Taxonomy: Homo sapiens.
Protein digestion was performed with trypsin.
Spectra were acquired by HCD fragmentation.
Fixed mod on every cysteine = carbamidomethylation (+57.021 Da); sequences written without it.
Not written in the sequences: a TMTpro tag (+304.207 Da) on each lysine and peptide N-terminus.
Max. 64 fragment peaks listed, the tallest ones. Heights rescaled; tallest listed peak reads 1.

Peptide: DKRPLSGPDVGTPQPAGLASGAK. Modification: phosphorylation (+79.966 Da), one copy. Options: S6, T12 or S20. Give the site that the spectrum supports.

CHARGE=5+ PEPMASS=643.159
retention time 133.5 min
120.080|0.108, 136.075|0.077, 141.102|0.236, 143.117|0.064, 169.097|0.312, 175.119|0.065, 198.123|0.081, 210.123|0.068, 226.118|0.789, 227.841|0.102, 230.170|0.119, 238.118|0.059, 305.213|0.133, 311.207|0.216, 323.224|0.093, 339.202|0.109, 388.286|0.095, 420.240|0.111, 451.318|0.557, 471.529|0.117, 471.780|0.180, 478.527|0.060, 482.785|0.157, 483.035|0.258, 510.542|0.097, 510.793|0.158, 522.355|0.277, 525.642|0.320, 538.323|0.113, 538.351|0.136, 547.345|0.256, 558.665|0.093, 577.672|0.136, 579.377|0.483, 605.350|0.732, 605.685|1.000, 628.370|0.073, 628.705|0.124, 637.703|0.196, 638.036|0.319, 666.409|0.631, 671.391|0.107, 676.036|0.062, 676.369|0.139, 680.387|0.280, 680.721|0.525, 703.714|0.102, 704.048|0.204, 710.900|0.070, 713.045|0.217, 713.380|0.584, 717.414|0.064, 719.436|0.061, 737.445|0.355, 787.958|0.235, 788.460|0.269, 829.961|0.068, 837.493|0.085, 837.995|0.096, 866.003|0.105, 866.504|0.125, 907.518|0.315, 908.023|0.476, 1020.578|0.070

Evidence: b9+++ at 525.642, b11+++ at 577.672 and b9++ at 787.958. Fits T12. Does not fit S6. Agreement with y4+ at 666.409, b14+++ at 713.045 and y5+ at 737.445 is found for T12 but not for S20. Result: site T12, DKRPLSGPDVGT[+79.9663]PQPAGLASGAK.

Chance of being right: 99%
Marked peaks: int(PAG) at 226.12 | cleaved tag at 305.21 | int(PAGL) at 339.20 | b1+ at 420.24 | y1+ at 451.32 | y2+ at 522.36 | b9+++ at 525.64 | y9++ at 538.32 | b10+++ at 558.67 | b11+++ at 577.67 | y3+ at 579.38 | y4+ at 666.41 | b14+++ at 713.05 | y5-H2O+ at 719.44 | y5+ at 737.45 | b9++ at 787.96 | b9++ iso1 at 788.46 | b10++ at 837.49 | b10++ iso1 at 838.00 | b11++ at 866.00 | b11++ iso1 at 866.50 | b12-H3PO4++ at 907.52 | b12-H3PO4++ iso1 at 908.02